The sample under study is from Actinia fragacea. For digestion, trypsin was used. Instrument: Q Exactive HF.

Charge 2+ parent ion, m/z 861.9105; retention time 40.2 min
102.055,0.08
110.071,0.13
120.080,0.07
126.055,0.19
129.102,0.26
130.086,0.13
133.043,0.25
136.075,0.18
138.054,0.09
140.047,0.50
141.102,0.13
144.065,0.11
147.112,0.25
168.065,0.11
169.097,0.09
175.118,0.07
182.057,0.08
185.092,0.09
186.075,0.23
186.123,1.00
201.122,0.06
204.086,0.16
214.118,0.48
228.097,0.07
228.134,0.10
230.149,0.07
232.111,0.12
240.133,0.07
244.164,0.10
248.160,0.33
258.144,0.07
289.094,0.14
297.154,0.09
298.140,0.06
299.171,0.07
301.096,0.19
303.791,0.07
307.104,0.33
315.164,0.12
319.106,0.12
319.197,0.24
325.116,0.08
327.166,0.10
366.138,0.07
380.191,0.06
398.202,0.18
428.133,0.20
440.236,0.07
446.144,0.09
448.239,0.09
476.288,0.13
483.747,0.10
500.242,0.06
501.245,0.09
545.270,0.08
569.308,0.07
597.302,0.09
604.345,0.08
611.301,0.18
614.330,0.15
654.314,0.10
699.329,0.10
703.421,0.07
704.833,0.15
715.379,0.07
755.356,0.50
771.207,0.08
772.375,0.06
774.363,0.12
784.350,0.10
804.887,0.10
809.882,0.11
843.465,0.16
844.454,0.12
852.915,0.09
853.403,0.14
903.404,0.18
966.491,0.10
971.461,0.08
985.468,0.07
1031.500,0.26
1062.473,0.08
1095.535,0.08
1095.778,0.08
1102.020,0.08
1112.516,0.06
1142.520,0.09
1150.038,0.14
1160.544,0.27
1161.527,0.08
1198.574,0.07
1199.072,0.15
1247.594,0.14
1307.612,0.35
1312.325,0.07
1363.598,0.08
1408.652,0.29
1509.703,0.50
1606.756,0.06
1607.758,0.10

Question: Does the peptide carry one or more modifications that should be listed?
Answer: The answer is no.

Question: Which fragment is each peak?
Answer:
  147.112 y_1
  248.160 y_2
  319.197 y_3
  448.239 y_4
  611.301 y_5
  774.363 y_6
  903.404 y_7
  1031.500 y_8
  1160.544 y_9
  1307.612 y_10
  654.314 y_10++
  1408.652 y_11
  704.833 y_11++
  1509.703 y_12
  755.356 y_12++
  804.887 y_13++
  214.118 b_2
  315.164 b_3
  1112.516 b_9
  129.102 y_1-H2O
  130.086 y_1-NH3
  230.149 y_2-H2O
  297.154 b_3-H2O
  298.140 b_3-NH3
  398.202 b_4-H2O
  545.270 b_5-H2O
  186.123 a_2
  853.403 precursor-NH3++
  201.122 internal VT
  240.133 internal EK-H2O
  258.144 internal EK
  102.055 imm E
  120.080 imm F
  136.075 imm Y

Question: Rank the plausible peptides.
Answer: NVTTFEKEYYEATK
Reliability: 90%

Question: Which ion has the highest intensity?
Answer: m/z 186.123 corresponds to a_2, i.e. the first 2 residues (NV), charge 1+, minus CO.